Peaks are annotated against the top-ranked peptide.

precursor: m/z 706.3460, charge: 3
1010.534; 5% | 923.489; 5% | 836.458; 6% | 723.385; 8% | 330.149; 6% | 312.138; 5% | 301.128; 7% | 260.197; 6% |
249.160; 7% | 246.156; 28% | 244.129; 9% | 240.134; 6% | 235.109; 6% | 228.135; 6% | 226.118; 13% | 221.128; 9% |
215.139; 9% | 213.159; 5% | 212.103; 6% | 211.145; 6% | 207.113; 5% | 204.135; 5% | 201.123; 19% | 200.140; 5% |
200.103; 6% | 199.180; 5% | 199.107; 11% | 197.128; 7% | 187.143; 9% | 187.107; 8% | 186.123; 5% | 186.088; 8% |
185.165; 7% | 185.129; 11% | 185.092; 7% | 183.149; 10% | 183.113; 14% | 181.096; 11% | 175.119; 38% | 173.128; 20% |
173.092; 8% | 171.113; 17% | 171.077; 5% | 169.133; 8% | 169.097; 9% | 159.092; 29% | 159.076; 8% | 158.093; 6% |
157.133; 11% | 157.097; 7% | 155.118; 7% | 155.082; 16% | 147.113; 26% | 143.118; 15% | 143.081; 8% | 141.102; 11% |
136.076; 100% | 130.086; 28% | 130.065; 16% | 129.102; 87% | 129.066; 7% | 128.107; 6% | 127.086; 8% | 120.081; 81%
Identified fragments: 147.113 -> y1 +K, 260.197 -> y2 +L, 723.385 -> y5 +YHY, 1010.534 -> y8 +SSI, 330.149 -> b3 +MPT, 129.102 -> y1-H2O, 130.086 -> y1-NH3, 312.138 -> b3-H2O, 136.076 -> immonium Y
Interpretation: MPTMVQAGQYSSIYHYLK (prob. 0.90)
Chemical formula: C96H145N23O27S2
Bonds covered: 5 of 17
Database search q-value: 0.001

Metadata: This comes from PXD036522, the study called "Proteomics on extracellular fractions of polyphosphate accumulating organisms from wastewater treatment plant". Recorded for this sample: organism: polyphosphate accumulating organism enrichment (Ca. Accumulibacter, Dechloromonas); material: extracellular polymeric substances of enrichment biomass; treatment: 13C-acetate labelling; medium: mineral medium with acetate and yeast extract; setting: anaerobic-aerobic sequencing batch reactor, end of aerobic phase; extract: alkaline EPS extraction (0.1 M NaOH, 80 °C). The peptides result from digestion with trypsin. Fragmentation by HCD; spectra measured on Q Exactive.